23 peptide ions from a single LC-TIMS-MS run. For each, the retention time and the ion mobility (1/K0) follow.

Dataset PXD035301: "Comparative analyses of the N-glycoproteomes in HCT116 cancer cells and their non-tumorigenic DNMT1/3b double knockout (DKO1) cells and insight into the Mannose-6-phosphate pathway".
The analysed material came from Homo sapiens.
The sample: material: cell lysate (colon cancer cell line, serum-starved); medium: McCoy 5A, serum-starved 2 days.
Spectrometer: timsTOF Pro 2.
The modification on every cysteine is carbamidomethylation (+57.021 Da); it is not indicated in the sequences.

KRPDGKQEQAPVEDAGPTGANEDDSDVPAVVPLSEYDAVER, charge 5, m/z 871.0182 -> 1/K0 0.915, RT 33.5 min
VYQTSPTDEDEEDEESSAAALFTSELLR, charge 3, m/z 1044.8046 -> 1/K0 1.187, RT 49.2 min
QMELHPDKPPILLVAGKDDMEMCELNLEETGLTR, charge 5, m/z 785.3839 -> 1/K0 0.869, RT 43.6 min
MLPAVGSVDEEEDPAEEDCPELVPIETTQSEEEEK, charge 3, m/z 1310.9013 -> 1/K0 1.163, RT 42.5 min
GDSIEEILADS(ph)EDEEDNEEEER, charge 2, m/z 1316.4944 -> 1/K0 1.258, RT 38.1 min
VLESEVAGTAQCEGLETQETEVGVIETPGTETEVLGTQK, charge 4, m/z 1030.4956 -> 1/K0 1.158, RT 41.2 min
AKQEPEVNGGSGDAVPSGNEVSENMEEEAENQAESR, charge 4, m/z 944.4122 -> 1/K0 0.920, RT 27.7 min
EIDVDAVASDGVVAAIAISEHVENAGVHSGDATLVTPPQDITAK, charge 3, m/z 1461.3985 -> 1/K0 1.411, RT 50.3 min
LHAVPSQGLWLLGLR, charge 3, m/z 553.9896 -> 1/K0 0.807, RT 42.6 min
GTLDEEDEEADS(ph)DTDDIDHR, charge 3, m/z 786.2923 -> 1/K0 0.915, RT 21.1 min
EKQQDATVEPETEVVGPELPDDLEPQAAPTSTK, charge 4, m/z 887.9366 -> 1/K0 1.030, RT 36.2 min
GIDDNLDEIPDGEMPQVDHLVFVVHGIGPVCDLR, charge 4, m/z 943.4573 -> 1/K0 1.122, RT 49.2 min
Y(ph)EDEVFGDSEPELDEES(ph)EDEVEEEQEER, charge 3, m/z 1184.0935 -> 1/K0 1.063, RT 41.1 min
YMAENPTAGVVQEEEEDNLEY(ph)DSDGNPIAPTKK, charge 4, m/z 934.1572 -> 1/K0 1.049, RT 36.2 min
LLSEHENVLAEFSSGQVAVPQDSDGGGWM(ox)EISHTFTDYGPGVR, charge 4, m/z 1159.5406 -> 1/K0 1.024, RT 46.9 min
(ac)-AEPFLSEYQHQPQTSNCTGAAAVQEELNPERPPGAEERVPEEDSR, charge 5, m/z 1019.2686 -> 1/K0 1.100, RT 36.6 min
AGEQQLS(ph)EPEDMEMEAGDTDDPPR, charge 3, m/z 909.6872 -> 1/K0 1.046, RT 31.9 min
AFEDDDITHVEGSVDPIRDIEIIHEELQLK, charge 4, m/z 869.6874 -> 1/K0 1.057, RT 49.1 min
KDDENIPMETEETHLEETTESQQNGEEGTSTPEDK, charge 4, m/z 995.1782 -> 1/K0 0.991, RT 25.5 min
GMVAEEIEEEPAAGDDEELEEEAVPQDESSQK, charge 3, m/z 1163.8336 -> 1/K0 1.110, RT 35.5 min
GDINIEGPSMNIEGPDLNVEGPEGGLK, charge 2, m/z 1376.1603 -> 1/K0 1.336, RT 42.5 min
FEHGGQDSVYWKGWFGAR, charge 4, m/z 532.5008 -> 1/K0 0.826, RT 32.1 min
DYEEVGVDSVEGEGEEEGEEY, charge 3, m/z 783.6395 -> 1/K0 0.899, RT 35.7 min